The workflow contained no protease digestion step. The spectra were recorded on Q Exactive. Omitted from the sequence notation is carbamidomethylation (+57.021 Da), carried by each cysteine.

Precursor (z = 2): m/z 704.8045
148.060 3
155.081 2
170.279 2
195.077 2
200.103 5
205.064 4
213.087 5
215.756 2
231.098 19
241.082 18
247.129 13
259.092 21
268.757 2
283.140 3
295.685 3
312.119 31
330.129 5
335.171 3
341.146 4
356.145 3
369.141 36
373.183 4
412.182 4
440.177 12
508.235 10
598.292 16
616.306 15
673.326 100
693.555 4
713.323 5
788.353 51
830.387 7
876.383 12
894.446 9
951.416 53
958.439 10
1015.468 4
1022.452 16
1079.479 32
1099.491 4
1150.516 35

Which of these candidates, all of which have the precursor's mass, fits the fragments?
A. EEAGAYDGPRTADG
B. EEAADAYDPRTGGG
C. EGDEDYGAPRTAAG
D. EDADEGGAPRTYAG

The answer is A. Matched b and y ions per candidate: 9 for A, 4 for B, 0 for C and 0 for D.

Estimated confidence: confident
Fragment ions: 673.326 is y7 | 951.416 is y9 | 788.353 is y8 | 369.141 is b4-18 | 1150.516 is y12 | 1079.479 is y11 | 312.119 is b3-18 | 259.092 is b2 | 231.098 is a2 | 241.082 is b2-18 | 598.292 is y6-18 | 1022.452 is y10 | 616.306 is y6 | 440.177 is b5-18 | 330.129 is b3 | 200.103 is AGA internal | 155.081 is GP internal